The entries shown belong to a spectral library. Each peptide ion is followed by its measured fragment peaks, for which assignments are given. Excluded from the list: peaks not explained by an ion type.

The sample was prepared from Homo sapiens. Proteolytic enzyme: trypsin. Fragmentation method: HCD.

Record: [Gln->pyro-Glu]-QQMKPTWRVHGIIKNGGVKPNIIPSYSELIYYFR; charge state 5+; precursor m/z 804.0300
```
136.08  18.1 <imm Y>
167.08  3.0 <internal PS-H2O>
175.12  7.3 <y1>
185.09  5.4 <internal PS>
212.10  8.4 <a2>
214.12  10.4 <internal GGV>
217.08  4.5 <internal SE>
260.14  7.1 <internal MK>
305.16  4.5 <y2-NH3>
322.19  10.9 <y2>
325.19  7.5 <internal PNI>
348.16  4.6 <internal PSY>
435.19  2.8 <internal PSYS>
485.25  27.4 <y3>
564.23  6.5 <internal PSYSE>
648.31  100.0 <y4>
677.31  8.3 <internal PSYSEL>
719.36  14.4 <y11++>
723.37  10.5 <b12++>
761.40  68.4 <y5>
779.92  7.7 <b13++>
780.42  11.4 <b13++ 13C>
785.10  5.3 <b21+++>
822.79  24.0 <b22+++>
843.96  6.8 <b14++>
860.48  55.1 <b23+++>
874.48  32.2 <y6>
892.48  2.6 <b15-NH3++>
921.85  3.9 <b25+++>
929.51  2.6 <b16++>
976.20  5.0 <b26+++>
1003.52  13.4 <y7>
1005.21  5.4 <b27+++>
1007.55  6.3 <b18++>
1042.56  17.2 <y17-H2O++>
1048.23  22.8 <b28+++>
1048.56  56.5 <b28+++ 13C>
1071.59  4.4 <b19++>
1072.09  6.7 <b19++ 13C>
1085.92  13.3 <b29+++>
1090.56  19.2 <y8>
1253.62  7.1 <y9>
1290.23  13.3 <b23++>
1340.65  5.6 <y10>
1437.71  30.5 <y11>
```
Probability: 99%

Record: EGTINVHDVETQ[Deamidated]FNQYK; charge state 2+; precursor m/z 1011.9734
```
120.08  3.7 <imm F>
129.10  9.5 <y1-H2O>
130.09  3.1 <y1-NH3>
136.08  7.4 <imm Y>
147.11  10.4 <y1>
169.06  2.6 <b2-H2O>
228.13  3.4 <internal IN>
243.11  3.4 <internal NQ>
262.12  2.5 <internal FN>
270.11  11.4 <b3-H2O>
288.12  12.8 <b3>
292.16  2.7 <y2-H2O>
310.18  32.9 <y2>
383.19  13.8 <b4-H2O>
390.18  2.9 <internal FNQ>
420.22  7.9 <y3-H2O>
421.21  10.7 <y3-NH3>
438.23  9.8 <y3>
497.23  16.1 <b5-H2O>
498.22  9.3 <b5-NH3>
515.25  7.4 <b5>
552.28  19.7 <y4>
579.28  2.9 <y9++>
586.32  3.1 <a6>
596.30  26.3 <b6-H2O>
597.29  11.6 <b6-NH3>
614.31  15.8 <b6>
662.81  3.2 <b12++>
682.32  3.8 <y5-NH3>
699.35  24.6 <y5>
705.32  21.7 <y11++>
723.37  6.9 <a7>
733.36  12.5 <b7-H2O>
751.37  17.0 <b7>
784.85  3.8 <b14-NH3++>
793.36  4.1 <b14++>
811.88  18.4 <y13++>
828.39  8.6 <y6>
848.38  13.8 <b8-H2O>
857.39  8.2 <b15++>
866.40  21.2 <b8>
868.41  7.6 <y14++>
868.91  9.0 <y14++ 13C>
912.41  3.2 <y7-NH3>
918.94  3.9 <y15++>
929.44  17.5 <y7>
930.43  9.0 <b16-NH3++>
947.46  14.0 <y16++>
965.46  15.6 <b9>
1002.97  100.0 <precursor-H2O++>
1041.46  3.6 <y8-NH3>
1058.48  23.1 <y8>
1076.50  7.2 <b10-H2O>
1077.50  8.3 <b10-NH3>
1094.50  15.0 <b10>
1157.54  20.2 <y9>
1177.56  3.9 <b11-H2O>
1272.57  44.0 <y10>
1306.58  9.5 <b12-H2O>
1324.61  12.5 <b12>
1392.62  9.3 <y11-NH3>
1409.64  89.4 <y11>
1471.66  7.6 <b13>
1508.71  15.9 <y12>
1567.70  7.3 <b14-H2O>
1568.68  3.4 <b14-NH3>
1622.73  10.9 <y13>
1713.78  9.7 <b15>
```
Probability: 99%

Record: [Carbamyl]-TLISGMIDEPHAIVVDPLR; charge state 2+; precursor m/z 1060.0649
```
104.05  6.3 <imm M>
175.12  15.6 <y1>
235.12  10.5 <internal PH>
240.13  63.7 <b2-H2O>
258.14  19.8 <b2>
306.15  4.6 <internal PHA>
343.23  4.2 <a3>
368.23  5.5 <y3-NH3>
371.23  13.8 <b3>
385.26  100.0 <y3>
497.27  12.5 <b5-H2O>
500.29  4.0 <y4>
518.31  3.4 <internal PHAIV>
698.42  4.3 <y6>
811.50  5.3 <y7>
882.54  6.4 <y8>
1116.65  19.3 <y10>
1245.70  6.2 <y11>
```
Probability: 99%

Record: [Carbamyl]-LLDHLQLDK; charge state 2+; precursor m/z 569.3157
```
101.07  1.2 <imm Q>
110.07  47.5 <imm H>
129.10  100.0 <a1>
130.09  36.7 <y1-NH3>
147.11  42.6 <y1>
157.10  31.6 <b1>
201.12  1.7 <internal LD-CO>
214.16  1.4 <internal LQ-CO>
223.16  4.5 <internal HL-CO>
225.10  7.7 <internal DH-CO>
229.12  3.6 <internal LD>
242.15  10.5 <internal LQ>
244.13  5.6 <y2-H2O>
245.11  2.1 <y2-NH3>
251.15  9.5 <internal HL>
253.09  19.6 <internal DH>
262.14  30.5 <y2>
270.18  1.8 <b2>
355.23  1.2 <internal LQL>
357.18  2.4 <internal QLD>
366.18  23.9 <internal LDH>
375.22  12.7 <y3>
379.21  6.4 <internal HLQ>
479.26  11.1 <internal LDHL>
485.27  6.6 <y4-H2O>
486.26  8.9 <y4-NH3>
492.29  2.7 <internal HLQL>
494.24  12.1 <internal DHLQ>
494.27  5.4 <a4>
503.28  12.0 <y4>
522.27  9.5 <b4>
616.37  13.5 <y5>
635.35  5.8 <b5>
746.38  1.7 <b6-NH3>
753.43  11.4 <y6>
763.41  2.9 <b6>
850.44  1.3 <y7-H2O>
868.45  11.0 <y7>
981.54  6.1 <y8>
```
Probability: 99%